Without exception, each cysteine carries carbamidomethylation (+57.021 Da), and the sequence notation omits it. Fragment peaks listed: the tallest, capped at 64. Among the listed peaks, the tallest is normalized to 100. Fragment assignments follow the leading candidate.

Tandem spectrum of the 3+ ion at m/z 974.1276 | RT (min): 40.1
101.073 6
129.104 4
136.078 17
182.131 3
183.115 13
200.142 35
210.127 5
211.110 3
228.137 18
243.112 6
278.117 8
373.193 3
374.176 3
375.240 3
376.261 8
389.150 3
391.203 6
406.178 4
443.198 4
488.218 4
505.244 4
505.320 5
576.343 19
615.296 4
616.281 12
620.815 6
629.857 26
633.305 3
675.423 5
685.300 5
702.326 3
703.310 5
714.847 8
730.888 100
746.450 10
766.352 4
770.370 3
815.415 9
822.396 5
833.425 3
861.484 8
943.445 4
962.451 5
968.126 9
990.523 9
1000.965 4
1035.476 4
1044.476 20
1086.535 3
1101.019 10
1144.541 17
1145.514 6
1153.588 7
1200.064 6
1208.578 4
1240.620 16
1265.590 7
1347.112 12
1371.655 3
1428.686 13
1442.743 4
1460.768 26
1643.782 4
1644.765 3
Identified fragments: y3 +TKK 376.26 | y5 +AE 576.34 | y7 +AV 746.45 | y8 +D 861.48 | y9 +E 990.52 | y10 +Y 1153.59 | y11 +S 1240.62 | y11++ 620.82 | y12 +M 1371.66 | y13 +G 1428.69 | y13++ 714.85 | y15 +SQ 1643.78 | y15++ 822.40 | y17++ +NQ 943.45 | y18++ +D 1000.97 | y19++ +S 1044.48 | y20++ +I 1101.02 | y21++ +S 1144.54 | y23++ +NQ 1265.59 | y24++ +Y 1347.11 | b2 +QV 228.14 | b3 +Y 391.20 | b4 +N 505.24 | b5 +Q 633.31 | b7 +SI 833.43 | y1-H2O 129.10 | y14-NH3++ 770.37 | b2-H2O 210.13 | b2-NH3 211.11 | b3-H2O 373.19 | b3-NH3 374.18 | b4-NH3 488.22 | b5-H2O 615.30 | b5-NH3 616.28 | b6-H2O 702.33 | b6-NH3 703.31 | b7-H2O 815.42 | a1 101.07 | a2 200.14 | precursor-H2O+++ 968.13 | NQ internal 243.11 | YN internal 278.12 | YNQ internal 406.18 | imm Y 136.08
Potential peptides:
  QVYNQSISDNQSQGMSYEDAVAETKK | 99%
Modified residues: none
Chemical formula: C121H190N34O48S
Calculated monoisotopic mass: 2919.3192 Da
Error: +14.3 ppm
Share of listed intensity explained: 61%
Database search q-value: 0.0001
Protein's organism: Carnobacterium divergens
Neutral mass: 2919.361 Da
Order not shown by the fragments: Q1-V2, N10-Q11, S12-Q13, A20-V21, A22-E23, T24-K26

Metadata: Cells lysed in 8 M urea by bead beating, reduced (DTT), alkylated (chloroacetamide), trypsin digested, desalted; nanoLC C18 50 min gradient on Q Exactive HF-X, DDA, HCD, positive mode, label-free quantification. Proteins were proteolysed with trypsin. Instrument: Q Exactive HF-X, HCD.